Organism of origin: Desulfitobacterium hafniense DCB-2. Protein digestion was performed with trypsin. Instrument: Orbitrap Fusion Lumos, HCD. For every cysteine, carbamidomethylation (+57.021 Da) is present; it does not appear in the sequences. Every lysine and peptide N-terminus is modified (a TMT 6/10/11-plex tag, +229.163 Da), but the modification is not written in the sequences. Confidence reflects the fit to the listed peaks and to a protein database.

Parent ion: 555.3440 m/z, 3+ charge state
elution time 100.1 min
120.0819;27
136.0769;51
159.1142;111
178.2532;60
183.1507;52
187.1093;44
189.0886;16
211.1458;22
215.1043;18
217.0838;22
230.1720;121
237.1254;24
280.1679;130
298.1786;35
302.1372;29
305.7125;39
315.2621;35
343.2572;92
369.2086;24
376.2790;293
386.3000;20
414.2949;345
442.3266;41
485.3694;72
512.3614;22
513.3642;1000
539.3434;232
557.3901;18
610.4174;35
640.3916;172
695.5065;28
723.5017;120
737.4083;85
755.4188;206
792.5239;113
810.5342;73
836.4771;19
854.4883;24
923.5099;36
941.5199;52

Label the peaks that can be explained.
376.28: y1
539.34: y2
640.39: y3
755.42: y4
854.49: y5
941.52: y6
343.26: b1
414.29: b2
513.36: b3
610.42: b4
723.50: b5
810.53: b6
737.41: y4-H2O
369.21: y4-H2O++
836.48: y5-H2O
923.51: y6-H2O
792.52: b6-H2O
315.26: a1
386.30: a2
485.37: a3
695.51: a5
159.11: internal SV-CO
183.15: internal PI-CO
187.11: internal SV
189.09: internal DT-CO
211.15: internal PI
215.10: internal VD
217.08: internal DT
280.17: internal PIS-H2O
298.18: internal PIS
302.14: internal SVD
136.08: immonium Y
230.17: whole tag

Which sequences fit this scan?
IAVPISVDTYK
Confidence: 0.99

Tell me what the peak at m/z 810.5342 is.
m/z 810.5342 is due to b6, that is, the first 6 residues (IAVPIS), charge 1+.

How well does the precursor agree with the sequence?
Compared with the calculated m/z (555.3393), the error amounts to +8.4 ppm.

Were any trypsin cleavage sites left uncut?
No, none.

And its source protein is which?
Dihydropteroate synthase (Dhaf_0151, B8FZD6), residues 215 to 225.